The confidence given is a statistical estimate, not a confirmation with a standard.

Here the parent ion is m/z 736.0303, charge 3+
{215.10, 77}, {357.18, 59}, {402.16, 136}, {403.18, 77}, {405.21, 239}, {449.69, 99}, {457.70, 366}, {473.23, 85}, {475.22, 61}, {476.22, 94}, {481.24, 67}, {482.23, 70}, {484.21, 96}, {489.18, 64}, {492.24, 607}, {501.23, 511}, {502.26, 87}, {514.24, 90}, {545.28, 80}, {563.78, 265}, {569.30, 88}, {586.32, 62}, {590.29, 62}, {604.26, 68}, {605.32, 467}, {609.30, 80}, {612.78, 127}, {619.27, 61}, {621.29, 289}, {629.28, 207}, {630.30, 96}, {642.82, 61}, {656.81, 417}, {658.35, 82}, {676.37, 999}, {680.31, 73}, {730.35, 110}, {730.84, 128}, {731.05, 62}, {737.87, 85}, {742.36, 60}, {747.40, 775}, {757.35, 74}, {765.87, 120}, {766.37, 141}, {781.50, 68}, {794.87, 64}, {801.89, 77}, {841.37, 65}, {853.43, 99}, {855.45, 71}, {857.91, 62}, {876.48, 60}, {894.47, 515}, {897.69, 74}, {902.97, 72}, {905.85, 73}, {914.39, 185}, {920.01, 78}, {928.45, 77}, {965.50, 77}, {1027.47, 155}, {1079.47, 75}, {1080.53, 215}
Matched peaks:
405.21: y4
492.24: y5 +S
605.32: y6 +L
676.37: y7 +A
747.40: y8 +A
894.47: y9 +F
965.50: y10 +A
1080.53: y11 +D
853.43: y17(2+)
902.97: y18(2+) +V
402.16: b4
501.23: b5 +V
629.28: b6 +Q
914.39: b9 +NNG
1027.47: b10 +L
475.22: y5-17
658.35: y7-18
484.21: b5-17
473.23: a5
730.35: parent-17(3+)
215.10: int(VD)
Rank 1: ASDQVQNNGLVDAFAALSSGNK - confident
PTMs: none
Formula: C92H148N28O35
Precursor mass error: +1.3 ppm
Matched intensity: 57%
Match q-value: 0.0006
From protein: Calcium-activated chloride channel regulator 1 (CLCA1, F1MGZ5)
Order taken from the database: A1-Q4, N7-G9, S19-K22

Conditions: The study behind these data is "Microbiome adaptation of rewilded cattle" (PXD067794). The sample was obtained from Bos taurus. Conditions of this sample: material: feces; setting: rewilded free-ranging herd, forest and coastal foraging; extract: microbial cell protein, in-gel tryptic digest. The digest was prepared with trypsin. The instrument in this experiment was timsTOF Pro.